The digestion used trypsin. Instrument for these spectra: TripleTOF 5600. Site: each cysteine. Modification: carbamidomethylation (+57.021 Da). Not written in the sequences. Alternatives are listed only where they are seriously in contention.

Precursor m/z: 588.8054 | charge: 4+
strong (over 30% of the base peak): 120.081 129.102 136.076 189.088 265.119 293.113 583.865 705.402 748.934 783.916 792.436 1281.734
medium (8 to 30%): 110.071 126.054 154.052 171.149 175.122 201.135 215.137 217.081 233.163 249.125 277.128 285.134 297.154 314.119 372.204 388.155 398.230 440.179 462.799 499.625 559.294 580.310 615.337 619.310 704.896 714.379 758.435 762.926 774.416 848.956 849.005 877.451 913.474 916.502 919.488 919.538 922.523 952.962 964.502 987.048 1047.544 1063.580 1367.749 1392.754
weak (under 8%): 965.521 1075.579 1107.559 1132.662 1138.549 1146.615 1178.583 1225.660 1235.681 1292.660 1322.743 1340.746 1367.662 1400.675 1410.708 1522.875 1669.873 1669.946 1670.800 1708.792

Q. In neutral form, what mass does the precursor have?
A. 2351.192 Da. Working: subtract the proton mass 1.00728 from the m/z, then multiply by 4.

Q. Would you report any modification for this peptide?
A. No, nothing to report.

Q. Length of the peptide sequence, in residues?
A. 19 amino acid residues.

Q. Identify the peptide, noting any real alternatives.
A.
  SEYEFLSSQDLEQLRPVRR (99%)

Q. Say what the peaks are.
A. 120.081 -> F immonium, 136.076 -> Y immonium, 175.122 -> y1, 189.088 -> a2, 217.081 -> b2, 265.119 -> EY-CO internal, 293.113 -> EY internal, 462.799 -> y7++, 583.865 -> y9++, 615.337 -> y15+++, 705.402 -> y11++, 783.916 -> y13-NH3++, 792.436 -> y13++, 922.523 -> y15++, 952.962 -> b16-H2O++, 987.048 -> y16++, 1281.734 -> y10, 1392.754 -> y11-NH3

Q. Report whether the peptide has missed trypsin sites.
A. The count is 1, after R18.